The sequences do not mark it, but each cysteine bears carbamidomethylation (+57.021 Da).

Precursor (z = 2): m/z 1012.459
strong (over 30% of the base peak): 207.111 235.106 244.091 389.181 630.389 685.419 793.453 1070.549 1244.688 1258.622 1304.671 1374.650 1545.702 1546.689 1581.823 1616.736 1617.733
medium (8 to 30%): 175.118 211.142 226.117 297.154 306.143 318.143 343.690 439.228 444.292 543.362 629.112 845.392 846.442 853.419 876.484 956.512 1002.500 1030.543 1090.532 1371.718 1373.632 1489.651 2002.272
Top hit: YAATAGDDGMNYYSVAVVR isolated at M+1 (prob. 60%) / anything else (prob. 40%)
Neutral mass: 2022.903 Da (M+1 peak)
Assignments: 175.118 y1, 207.111 a2, 235.106 b2, 244.091 int AGD, 306.143 b3, 389.181 b4-H2O, 444.292 y4, 543.362 y5, 630.389 y6, 793.453 y7, 956.512 y8, 1070.549 y9, 1258.622 y11, 1373.632 y12, 1545.702 y14, 1616.736 y15, 1617.733 y15 iso1

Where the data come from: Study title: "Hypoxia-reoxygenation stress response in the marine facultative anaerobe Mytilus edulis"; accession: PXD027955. The sample was obtained from Mytilus edulis. Experimental condition: material: digestive gland mitochondria; extract: phosphoprotein enrichment; treatment: hypoxia-reoxygenation (10 min anoxia, 15 min reoxygenation). Enzymatic digestion was performed using trypsin. Acquisition instrument: Q Exactive.